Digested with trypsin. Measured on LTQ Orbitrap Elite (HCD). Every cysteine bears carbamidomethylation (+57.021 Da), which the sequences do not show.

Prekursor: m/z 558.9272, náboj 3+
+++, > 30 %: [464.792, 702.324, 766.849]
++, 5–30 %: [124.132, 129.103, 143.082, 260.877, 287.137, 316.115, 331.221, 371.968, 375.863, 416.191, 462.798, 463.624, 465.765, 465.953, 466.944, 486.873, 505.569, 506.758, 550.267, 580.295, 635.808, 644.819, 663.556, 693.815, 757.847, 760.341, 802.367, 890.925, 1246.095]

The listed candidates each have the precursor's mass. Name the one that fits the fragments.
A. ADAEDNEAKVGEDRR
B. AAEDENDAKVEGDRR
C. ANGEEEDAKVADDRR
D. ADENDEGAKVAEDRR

Answer: B (AAEDENDAKVEGDRR).

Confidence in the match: 0.99
Marked peaks:
143.082 → b2
316.115 → int AED
331.221 → y2
465.765 → y8^2
580.295 → y10^2
635.808 → y11-H2O^2
644.819 → y11^2
693.815 → y12-NH3^2
702.324 → y12^2
757.847 → y13-H2O^2
766.849 → y13^2
802.367 → y14^2